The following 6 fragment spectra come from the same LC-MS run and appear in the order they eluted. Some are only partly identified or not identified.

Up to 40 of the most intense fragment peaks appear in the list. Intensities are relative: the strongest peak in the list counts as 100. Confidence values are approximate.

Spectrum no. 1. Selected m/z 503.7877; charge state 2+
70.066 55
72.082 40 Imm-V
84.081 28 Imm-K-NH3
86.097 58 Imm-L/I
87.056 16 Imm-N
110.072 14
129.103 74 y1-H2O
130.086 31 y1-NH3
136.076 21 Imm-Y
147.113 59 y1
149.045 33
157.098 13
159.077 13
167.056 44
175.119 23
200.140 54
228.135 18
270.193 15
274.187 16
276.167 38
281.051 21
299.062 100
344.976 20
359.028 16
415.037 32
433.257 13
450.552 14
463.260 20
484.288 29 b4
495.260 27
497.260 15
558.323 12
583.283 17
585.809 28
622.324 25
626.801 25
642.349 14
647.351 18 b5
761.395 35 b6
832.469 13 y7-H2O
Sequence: RVIDYNVK (moderate)

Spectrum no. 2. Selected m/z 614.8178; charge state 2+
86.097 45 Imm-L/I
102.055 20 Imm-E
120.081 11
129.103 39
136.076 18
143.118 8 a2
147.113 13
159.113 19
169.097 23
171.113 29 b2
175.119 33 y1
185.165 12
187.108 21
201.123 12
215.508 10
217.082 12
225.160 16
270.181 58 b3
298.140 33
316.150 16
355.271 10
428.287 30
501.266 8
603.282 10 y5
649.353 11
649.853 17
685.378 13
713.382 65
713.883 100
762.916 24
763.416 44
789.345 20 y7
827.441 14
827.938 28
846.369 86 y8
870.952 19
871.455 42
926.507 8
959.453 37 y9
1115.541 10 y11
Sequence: IGVLGGENAQDR (moderate)

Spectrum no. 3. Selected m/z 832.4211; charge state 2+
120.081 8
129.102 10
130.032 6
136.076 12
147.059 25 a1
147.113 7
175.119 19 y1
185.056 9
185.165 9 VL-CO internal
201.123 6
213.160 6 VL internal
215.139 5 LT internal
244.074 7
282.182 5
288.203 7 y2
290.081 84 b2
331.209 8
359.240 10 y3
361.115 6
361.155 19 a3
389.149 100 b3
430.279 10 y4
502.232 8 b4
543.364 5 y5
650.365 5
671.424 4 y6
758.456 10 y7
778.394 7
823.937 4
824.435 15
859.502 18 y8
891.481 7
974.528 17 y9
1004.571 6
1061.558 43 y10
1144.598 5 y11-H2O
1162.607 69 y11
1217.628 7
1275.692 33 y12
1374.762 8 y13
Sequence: C(pam)DVLTSDTSQLAALR (moderate)

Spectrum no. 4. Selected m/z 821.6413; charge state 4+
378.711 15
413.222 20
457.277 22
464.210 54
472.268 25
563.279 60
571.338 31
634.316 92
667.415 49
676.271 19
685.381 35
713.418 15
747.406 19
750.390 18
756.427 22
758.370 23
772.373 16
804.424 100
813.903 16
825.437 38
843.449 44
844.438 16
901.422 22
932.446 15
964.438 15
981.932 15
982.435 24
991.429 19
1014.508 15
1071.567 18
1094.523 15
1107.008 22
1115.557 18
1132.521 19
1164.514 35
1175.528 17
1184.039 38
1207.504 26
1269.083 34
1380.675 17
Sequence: unassigned

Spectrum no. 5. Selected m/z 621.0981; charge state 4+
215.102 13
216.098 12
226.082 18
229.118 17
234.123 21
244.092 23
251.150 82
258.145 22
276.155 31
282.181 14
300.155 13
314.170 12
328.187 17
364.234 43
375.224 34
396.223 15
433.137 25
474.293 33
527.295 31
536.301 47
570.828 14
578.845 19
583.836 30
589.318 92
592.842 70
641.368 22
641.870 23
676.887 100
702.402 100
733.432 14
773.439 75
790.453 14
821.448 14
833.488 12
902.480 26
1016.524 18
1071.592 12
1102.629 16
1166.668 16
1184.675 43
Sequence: no peptide assigned

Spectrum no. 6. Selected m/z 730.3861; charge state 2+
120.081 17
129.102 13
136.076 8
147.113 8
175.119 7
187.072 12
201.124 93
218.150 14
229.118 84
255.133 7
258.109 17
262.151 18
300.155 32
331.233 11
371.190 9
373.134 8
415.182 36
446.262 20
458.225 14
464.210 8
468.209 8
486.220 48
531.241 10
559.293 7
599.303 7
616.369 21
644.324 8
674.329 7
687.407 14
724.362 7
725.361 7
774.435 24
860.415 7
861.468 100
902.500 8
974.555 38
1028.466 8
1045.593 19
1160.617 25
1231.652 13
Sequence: no confident match

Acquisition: Protein digestion was performed with trypsin. Instrument: Q Exactive HF-X (fragmentation by HCD).